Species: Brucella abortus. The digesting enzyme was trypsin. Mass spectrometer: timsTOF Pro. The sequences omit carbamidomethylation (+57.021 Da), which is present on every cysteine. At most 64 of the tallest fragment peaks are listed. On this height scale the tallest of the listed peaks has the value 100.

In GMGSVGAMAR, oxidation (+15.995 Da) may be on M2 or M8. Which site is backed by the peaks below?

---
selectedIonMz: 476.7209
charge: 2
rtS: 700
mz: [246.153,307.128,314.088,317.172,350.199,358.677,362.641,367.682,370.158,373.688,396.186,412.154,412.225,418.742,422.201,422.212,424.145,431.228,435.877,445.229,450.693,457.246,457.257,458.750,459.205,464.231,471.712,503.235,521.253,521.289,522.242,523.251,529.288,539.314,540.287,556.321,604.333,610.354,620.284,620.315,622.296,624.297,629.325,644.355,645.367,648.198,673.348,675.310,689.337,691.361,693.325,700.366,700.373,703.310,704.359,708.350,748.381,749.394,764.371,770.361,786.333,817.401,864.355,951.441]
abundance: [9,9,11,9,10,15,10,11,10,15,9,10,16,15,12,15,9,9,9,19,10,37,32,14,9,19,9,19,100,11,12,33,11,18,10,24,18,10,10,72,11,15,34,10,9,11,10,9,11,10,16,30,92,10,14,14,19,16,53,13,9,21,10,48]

The modification is assigned to M8: GMGSVGAM[Oxidation]AR. Evidence: y5 at 521.253, y6 at 620.315 and y8 at 764.371. Fits M8. Does not fit M2.

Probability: 99%
Fragment annotation: 246.153 is y2 | 373.688 is y8-H2O^2 | 464.231 is y4 | 521.253 is y5 | 556.321 is y6-CH4SO | 620.315 is y6 | 689.337 is y7-H2O | 700.373 is y8-CH4SO | 764.371 is y8